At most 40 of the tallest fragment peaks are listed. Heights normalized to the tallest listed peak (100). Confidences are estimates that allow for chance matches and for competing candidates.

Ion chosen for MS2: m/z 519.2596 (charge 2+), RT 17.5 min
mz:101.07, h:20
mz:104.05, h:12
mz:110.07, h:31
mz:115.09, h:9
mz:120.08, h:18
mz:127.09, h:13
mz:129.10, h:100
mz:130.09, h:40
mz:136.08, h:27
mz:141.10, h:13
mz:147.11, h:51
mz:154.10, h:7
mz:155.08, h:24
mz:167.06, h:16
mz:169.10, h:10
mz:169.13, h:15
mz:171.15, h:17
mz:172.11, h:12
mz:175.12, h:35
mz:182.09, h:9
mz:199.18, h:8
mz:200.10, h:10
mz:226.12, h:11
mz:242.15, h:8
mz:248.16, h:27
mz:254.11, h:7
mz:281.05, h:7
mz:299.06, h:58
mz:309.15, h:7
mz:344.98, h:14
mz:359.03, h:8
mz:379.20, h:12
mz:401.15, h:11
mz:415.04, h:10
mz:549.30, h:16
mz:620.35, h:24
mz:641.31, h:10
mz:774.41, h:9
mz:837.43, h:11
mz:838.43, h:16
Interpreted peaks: 147.11 y1 +K, 248.16 y2 +T, 379.20 y3 +M, 549.30 y5 +GL, 620.35 y6 +A, 200.10 b2 +QA, 129.10 y1-H2O, 130.09 y1-NH3, 774.41 y8-CH4SO, 182.09 b2-H2O, 254.11 b3-NH3, 401.15 b4-NH3, 641.31 b7-H2O, 101.07 a1, 172.11 a2, 242.15 int(AGL), 104.05 immonium M
First choice: QAAM(ox)AGLMTK
Confidence: 99%
Formula: C42H76N12O14S2
Calculated monoisotopic mass: 1036.5045 Da
Mass error: +0.1 ppm
Bonds covered: 6 of 9
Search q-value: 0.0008
Observed mass: 1036.505 Da
Residues the ladder does not order: Q1-A2, A3-M4, G6-L7

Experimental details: Sample source (organism): Prorocentrum donghaiense. Sample conditions: material: cells (field phytoplankton); setting: coastal sea, dinoflagellate bloom area; extract: tryptic peptides, high-pH reversed-phase fraction. The protease here was trypsin. Fragment spectra were generated by HCD and measured on Q Exactive HF.